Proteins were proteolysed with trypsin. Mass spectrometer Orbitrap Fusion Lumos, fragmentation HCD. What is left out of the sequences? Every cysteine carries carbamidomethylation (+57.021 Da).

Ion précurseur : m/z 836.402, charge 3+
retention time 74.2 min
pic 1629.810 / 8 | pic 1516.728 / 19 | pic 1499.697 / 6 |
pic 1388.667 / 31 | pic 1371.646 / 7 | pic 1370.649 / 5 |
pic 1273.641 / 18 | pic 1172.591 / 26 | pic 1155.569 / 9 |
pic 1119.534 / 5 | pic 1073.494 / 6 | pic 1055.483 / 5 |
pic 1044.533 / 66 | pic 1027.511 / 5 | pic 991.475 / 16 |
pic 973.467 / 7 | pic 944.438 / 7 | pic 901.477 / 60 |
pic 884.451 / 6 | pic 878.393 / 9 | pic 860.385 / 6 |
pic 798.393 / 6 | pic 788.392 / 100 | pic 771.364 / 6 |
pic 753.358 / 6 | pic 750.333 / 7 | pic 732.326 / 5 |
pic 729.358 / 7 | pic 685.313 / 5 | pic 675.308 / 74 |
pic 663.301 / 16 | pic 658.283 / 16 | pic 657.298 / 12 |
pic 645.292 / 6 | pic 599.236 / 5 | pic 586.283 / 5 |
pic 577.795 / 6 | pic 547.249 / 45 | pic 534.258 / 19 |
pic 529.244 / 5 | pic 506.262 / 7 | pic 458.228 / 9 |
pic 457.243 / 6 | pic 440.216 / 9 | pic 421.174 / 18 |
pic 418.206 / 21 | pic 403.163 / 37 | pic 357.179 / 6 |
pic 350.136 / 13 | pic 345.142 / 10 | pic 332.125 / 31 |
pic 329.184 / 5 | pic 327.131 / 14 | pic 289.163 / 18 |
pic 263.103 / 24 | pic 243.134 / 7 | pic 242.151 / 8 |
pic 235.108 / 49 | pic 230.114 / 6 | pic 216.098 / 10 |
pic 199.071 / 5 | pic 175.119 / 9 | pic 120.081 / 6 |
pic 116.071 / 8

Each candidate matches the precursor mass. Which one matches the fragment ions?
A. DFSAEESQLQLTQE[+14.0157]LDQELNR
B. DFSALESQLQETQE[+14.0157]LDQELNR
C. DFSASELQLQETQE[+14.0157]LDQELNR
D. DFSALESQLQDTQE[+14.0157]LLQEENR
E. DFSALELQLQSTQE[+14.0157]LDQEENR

D, sequence DFSALESQLQDTQE[+14.0157]LLQEENR.

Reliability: very likely
Assignments:
120.081: imm F
175.119: y1
216.098: int SQ
230.114: int TQ
235.108: a2
242.151: int QL
243.134: int LE
263.103: b2
289.163: y2
327.131: int ESQ-H2O
329.184: int SQL
332.125: b3-H2O
345.142: int ESQ
350.136: b3
357.179: int LQD
403.163: b4-H2O
418.206: y3
421.174: b4
457.243: int SQLQ
458.228: int LESQ
506.262: a5
534.258: b5
547.249: y4
577.795: y9-H2O 2+
645.292: b6-H2O
657.298: y5-H2O
658.283: y5-NH3
663.301: b6
675.308: y5
732.326: b7-H2O
750.333: b7
771.364: y6-NH3
788.392: y6
860.385: b8-H2O
878.393: b8
884.451: y7-NH3
901.477: y7
973.467: b9-H2O
991.475: b9
1027.511: y8-NH3
1044.533: y8
1119.534: b10
1155.569: y9-NH3
1172.591: y9
1273.641: y10
1370.649: y11-H2O
1371.646: y11-NH3
1388.667: y11
1499.697: y12-NH3
1516.728: y12
1629.810: y13